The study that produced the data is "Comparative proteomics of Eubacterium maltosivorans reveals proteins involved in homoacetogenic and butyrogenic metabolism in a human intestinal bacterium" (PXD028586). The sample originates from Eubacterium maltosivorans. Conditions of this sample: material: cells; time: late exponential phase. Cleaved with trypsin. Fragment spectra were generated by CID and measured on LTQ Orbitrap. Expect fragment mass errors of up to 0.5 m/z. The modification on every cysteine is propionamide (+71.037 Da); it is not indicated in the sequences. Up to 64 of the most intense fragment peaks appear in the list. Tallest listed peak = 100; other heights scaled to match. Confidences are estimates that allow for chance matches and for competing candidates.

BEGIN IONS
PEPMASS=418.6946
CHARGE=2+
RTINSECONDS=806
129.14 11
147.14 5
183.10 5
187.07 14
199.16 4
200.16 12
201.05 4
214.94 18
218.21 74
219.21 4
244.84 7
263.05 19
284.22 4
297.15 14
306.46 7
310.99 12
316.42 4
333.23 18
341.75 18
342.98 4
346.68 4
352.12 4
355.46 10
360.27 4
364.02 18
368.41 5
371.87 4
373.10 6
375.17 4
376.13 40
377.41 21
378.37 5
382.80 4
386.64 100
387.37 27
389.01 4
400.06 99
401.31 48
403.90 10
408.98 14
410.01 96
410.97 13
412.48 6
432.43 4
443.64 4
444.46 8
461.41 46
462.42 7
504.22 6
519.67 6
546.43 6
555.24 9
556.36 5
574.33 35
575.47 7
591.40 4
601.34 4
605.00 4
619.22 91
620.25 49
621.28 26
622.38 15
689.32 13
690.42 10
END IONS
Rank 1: M(+15.99)DIQDAK [confident]
Formula: C33H57N9O14S; Monoisotopic mass: 835.3746 Da; Precursor mass error: +0.1 ppm; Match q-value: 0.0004; Source protein: Electron transfer flavoprotein subunit alpha/FixB family protein (CPZ25_015220, A0A4P9CCM2); Measured neutral mass: 835.375 Da; Stretches of unproven order: none
Matched peaks: 410.01 = precursor-H2O++; 619.22 = b(5); 218.21 = y(2); 620.25 = b(5) isotope; 461.41 = y(4); 376.13 = b(3); 574.33 = y(5); 263.05 = b(2); 333.23 = y(3); 689.32 = y(6); 200.16 = y(2)-H2O; 129.14 = y(1)-H2O; 462.42 = y(4) isotope; 575.47 = y(5) isotope; 504.22 = b(4); 147.14 = y(1)